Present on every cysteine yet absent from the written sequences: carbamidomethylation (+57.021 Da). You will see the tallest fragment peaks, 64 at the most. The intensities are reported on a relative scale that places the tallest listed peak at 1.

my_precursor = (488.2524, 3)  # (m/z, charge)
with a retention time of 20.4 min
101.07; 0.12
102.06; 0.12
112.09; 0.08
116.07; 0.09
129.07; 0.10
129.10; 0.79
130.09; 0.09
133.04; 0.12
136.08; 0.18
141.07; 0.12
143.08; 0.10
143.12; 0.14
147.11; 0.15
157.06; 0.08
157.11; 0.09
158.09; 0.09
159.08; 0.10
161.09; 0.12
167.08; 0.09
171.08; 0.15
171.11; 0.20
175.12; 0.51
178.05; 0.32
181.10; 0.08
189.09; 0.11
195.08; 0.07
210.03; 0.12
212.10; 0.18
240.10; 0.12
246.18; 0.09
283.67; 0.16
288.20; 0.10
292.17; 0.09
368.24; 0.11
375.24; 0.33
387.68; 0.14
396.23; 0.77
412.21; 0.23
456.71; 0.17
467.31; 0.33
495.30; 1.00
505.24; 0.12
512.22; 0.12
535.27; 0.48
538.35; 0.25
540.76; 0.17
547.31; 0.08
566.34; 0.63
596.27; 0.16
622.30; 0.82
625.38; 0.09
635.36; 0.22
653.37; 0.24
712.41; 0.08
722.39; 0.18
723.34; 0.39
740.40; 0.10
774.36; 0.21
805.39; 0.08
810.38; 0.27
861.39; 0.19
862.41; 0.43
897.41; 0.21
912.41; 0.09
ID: RPAAVASSTSCSLR [99%]
Modifications: only the fixed ones
Formula: C58H103N21O21S
Theoretical neutral mass: 1461.7358 Da
Intensity explained: 63%
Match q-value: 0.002
Measured neutral mass: 1461.735 Da
Order taken from the database: R1-A4
Peak annotations: 495.30 = b5 | 622.30 = y5 | 396.23 = b4 | 566.34 = b6 | 175.12 = y1 | 535.27 = y4 | 723.34 = y6 | 467.31 = a5 | 375.24 = y3 | 810.38 = y7 | 538.35 = a6 | 653.37 = b7 | 635.36 = b7-H2O | 897.41 = y8 | 171.11 = internal AV | 722.39 = b8-H2O | 283.67 = b6++ | 171.08 = internal ST-H2O | 143.12 = internal AV-CO | 161.09 = internal ST-CO | 133.04 = imm(C(cam)) | 141.07 = internal AS-H2O | 189.09 = internal ST | 368.24 = a4 | 143.08 = internal AA | 740.40 = b8 | 288.20 = y2 | 159.08 = internal AS | 625.38 = a7 | 158.09 = y1-NH3 | 157.11 = y1-H2O | 112.09 = imm(R-NH3) | 712.41 = a8

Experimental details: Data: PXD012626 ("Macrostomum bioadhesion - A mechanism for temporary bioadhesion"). Sample origin: Macrostomum lignano. Sample details: strain: DV1; material: adhesive footprints. Protease for the digest: trypsin. Instrument: Q Exactive (fragmentation by HCD).